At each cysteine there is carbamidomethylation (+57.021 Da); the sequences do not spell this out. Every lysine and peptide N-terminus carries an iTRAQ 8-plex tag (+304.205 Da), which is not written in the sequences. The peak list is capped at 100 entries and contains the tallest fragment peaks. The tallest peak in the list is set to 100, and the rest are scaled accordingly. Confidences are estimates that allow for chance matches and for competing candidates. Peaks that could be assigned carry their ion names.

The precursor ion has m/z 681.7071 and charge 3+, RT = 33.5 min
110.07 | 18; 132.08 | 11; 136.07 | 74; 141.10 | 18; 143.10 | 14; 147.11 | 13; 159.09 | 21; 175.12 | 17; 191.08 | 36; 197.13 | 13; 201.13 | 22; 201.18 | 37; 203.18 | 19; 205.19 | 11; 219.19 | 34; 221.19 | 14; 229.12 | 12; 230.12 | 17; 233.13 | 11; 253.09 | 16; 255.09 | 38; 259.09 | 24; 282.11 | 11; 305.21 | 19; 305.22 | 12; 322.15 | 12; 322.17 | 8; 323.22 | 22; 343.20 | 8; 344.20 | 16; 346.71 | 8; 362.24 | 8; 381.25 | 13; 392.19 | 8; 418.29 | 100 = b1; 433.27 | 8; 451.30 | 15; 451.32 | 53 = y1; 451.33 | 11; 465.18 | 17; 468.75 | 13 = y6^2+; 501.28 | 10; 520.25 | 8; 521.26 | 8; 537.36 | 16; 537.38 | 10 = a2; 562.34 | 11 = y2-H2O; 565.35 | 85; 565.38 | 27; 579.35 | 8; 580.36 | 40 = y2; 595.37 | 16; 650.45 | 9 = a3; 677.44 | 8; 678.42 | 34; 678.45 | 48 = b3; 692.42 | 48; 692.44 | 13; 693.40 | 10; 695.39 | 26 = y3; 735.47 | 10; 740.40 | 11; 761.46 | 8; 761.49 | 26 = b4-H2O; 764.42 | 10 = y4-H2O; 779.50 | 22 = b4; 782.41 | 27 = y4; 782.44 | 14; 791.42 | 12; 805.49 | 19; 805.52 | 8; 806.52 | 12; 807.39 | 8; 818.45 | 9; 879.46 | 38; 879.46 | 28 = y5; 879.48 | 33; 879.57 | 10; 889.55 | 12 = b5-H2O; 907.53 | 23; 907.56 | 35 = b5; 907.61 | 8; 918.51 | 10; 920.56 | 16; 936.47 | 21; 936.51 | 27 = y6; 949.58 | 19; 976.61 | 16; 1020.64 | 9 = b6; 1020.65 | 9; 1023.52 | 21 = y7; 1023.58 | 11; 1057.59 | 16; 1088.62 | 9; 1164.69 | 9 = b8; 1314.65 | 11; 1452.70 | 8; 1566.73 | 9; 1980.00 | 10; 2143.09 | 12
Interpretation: LFLTQLSGPSDEK
How sure: 0.99
PTMs: only the fixed ones
Chemical formula: C78[13C]14H151N21[15N]2O28
Matched intensity: 28%
Neutral mass: 2042.099 Da

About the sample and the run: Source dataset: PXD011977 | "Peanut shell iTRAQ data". The sample originates from Arachis hypogaea. Sample details: run type: fraction series; material: shell; extract: high-pH reversed-phase peptide fraction; itraq channels: mixed treatment conditions. The digest was prepared with trypsin. These spectra were measured on TripleTOF 5600.